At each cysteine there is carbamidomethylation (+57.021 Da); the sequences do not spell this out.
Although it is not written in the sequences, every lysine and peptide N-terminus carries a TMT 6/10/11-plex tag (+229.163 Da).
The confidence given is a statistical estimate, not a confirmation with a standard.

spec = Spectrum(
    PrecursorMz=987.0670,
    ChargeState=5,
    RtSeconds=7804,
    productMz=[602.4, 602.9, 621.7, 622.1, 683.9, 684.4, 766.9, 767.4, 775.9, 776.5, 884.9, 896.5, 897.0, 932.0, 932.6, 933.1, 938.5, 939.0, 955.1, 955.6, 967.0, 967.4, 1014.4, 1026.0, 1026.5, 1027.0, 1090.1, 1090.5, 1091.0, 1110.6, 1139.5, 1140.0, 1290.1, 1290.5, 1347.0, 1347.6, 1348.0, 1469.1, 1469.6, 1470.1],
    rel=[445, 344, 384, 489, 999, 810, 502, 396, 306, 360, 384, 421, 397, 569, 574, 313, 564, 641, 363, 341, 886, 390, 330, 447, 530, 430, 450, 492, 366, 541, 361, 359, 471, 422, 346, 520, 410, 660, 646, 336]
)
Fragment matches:
ion	m/z
y18++	1290.1
b4	684.4
b12++	767.4
b14++ +QM	897.0
b23+++	932.0
y19++ or b32+++	1347.0
Suggested sequence: HSDDNGQNHLEGQMNFNADSSQHKDENTDIAENLYQK (0.75)
Precursor neutral mass: 4930.299 Da

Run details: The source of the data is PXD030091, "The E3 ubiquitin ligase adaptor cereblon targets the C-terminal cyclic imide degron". Organisms in this study: Homo sapiens and Bos taurus. Sample details: material: eye lens; extract: tryptic peptides, high-pH reversed-phase fraction; fraction: 4. The protein sample was treated with trypsin for digestion. Recorded with CID fragmentation (instrument: Orbitrap Fusion Lumos). The fragment scans are low resolution (about ±0.5 m/z).